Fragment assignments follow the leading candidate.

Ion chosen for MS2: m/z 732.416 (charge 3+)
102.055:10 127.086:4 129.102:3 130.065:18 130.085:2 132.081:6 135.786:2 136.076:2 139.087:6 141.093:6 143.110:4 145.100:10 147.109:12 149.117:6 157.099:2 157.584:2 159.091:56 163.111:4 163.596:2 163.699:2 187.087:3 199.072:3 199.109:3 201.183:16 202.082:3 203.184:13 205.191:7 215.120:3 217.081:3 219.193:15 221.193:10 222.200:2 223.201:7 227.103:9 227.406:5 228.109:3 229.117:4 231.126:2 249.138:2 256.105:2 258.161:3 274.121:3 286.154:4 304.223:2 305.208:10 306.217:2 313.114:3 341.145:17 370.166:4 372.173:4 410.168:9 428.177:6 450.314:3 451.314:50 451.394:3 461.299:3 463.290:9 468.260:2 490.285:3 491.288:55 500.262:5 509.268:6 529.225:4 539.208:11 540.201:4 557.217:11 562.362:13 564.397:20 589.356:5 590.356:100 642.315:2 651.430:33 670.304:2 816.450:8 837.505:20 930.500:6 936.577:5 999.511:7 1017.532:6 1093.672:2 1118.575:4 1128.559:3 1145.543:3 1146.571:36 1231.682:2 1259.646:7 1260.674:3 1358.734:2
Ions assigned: 102.055 imm. E; 159.091 imm. W; 199.072 int(SE-H2O); 202.082 int(NS); 217.081 int(SE); 227.103 int(PE); 258.161 int(VW-CO); 286.154 int(VW); 305.208 tag ion; 341.145 int(PEN); 428.177 int(PENS); 451.314 y1; 463.290 a1; 491.288 b1; 557.217 int(PENSE); 562.362 a2; 564.397 y2; 590.356 b2; 651.430 y3; 670.304 int(PENSEI); 816.450 b4; 837.505 y4; 930.500 b5; 936.577 y5; 999.511 b6-H2O; 1017.532 b6; 1118.575 a7; 1128.559 b7-H2O; 1146.571 b7; 1259.646 b8; 1358.734 b9
Putative peptide: (+304.21)-WVPENSEIVWSIK(+304.21)
Probability: 99%
Modified residues: an iTRAQ 8-plex tag on the N-terminus and an iTRAQ 8-plex tag on K13; Chemical formula: C89[13C]14H159N23[15N]2O27; Bond coverage: 11 of 12; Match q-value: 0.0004; Observed mass: 2194.226 Da

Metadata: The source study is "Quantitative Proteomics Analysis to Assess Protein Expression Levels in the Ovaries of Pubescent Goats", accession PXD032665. Species of origin: Capra hircus. Recorded for this sample: strain: Anhui white goat; material: ovary; itraq mix: prepubertal and pubertal ovaries. Digested with trypsin. Note that the instrument was Q Exactive HF.